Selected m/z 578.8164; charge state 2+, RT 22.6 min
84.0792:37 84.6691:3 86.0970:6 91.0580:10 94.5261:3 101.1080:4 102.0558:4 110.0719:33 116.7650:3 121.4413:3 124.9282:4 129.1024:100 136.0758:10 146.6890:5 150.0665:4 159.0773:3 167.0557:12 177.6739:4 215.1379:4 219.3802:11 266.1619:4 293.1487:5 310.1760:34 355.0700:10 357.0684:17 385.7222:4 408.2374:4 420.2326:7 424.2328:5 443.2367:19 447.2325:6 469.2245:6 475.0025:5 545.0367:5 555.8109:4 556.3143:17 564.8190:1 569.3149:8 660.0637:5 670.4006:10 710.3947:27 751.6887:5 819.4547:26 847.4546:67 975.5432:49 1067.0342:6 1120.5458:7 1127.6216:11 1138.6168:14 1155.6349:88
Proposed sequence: GTQRLPGHKY
ID confidence: firm, 99%
Mods: none | Elemental formula: C51H81N17O14 | Monoisotopic mass: 1155.6149 Da | Backbone bonds with an ion: 6 of 9 | Protein's organism: Homo sapiens | Precursor neutral mass: 1155.618 Da | Order not fixed by the main ion series: G1-T2, Q3-R4, P6-G7
Identified fragments: 86.0970: imm(L/I), 101.1080: imm(K), 110.0719: imm(H), 136.0758: imm(Y), 159.0773: b2, 293.1487: y2-NH3, 310.1760: y2, 420.2326: internal PGHK, 424.2328: b8 2+, 443.2367: b4, 447.2325: y3, 556.3143: b5, 710.3947: b7, 819.4547: a8, 847.4546: b8, 975.5432: b9

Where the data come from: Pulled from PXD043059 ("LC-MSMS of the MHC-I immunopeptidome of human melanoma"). Species: Homo sapiens. Sample details: extract: MHC class I immunoprecipitated peptides. No protease step here; the peptides were measured undigested. Note that the instrument was orbitrap.